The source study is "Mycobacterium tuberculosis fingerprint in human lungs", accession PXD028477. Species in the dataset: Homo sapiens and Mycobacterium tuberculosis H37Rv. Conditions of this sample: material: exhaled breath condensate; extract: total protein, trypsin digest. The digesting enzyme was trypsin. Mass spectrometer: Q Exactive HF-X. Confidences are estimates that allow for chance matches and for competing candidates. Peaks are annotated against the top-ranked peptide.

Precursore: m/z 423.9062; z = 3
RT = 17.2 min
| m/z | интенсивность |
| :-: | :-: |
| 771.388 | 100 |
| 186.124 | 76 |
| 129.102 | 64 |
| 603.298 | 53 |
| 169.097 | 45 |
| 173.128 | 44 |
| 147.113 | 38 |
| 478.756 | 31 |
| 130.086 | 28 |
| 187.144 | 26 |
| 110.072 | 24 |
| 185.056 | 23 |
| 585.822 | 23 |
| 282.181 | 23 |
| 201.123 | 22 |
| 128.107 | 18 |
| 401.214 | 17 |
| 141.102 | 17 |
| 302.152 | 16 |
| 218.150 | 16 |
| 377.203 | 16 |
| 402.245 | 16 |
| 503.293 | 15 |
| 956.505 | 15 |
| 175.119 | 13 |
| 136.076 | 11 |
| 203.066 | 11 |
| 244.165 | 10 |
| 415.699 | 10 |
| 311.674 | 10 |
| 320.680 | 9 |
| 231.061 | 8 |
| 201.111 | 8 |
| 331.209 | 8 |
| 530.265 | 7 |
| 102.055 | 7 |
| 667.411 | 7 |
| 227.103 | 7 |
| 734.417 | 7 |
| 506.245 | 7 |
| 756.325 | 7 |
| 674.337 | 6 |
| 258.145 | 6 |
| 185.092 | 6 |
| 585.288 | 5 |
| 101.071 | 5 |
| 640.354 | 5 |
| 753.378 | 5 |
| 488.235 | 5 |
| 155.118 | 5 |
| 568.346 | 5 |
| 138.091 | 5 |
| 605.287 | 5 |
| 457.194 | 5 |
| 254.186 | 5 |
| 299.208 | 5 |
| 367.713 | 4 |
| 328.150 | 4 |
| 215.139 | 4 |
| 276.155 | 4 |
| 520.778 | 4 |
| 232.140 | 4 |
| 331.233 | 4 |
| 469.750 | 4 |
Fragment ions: 147.11 = y1, 276.16 = y2, 377.20 = y3, 506.25 = y4, 603.30 = y5, 302.15 = y5++, 674.34 = y6, 771.39 = y7, 956.51 = y8, 478.76 = y8++, 585.82 = y10++, 201.12 = b2, 667.41 = b6, 129.10 = y1-H2O, 130.09 = y1-NH3, 258.15 = y2-H2O, 488.24 = y4-H2O, 585.29 = y5-H2O, 753.38 = y7-H2O, 469.75 = y8-H2O++, 173.13 = a2, 141.10 = int PA-CO, 169.10 = int PA, 187.14 = int TI-CO, 215.14 = int TI, 227.10 = int PE, 299.21 = int IK[Carbamidomethyl], 328.15 = int PET, 457.19 = int PETE, 102.06 = imm. E
Call: VTIK[Carbamidomethyl]PAPETEK [0.90]
Modified residues: carbamidomethylation on K4 | Formula: C56H96N14O19 | Mass error: -0.7 ppm | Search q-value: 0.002 | Protein: Complement C3 (C3, P01024) | Protein positions: 1365-1375 | Taxon: Homo sapiens | Stretches of unproven order: none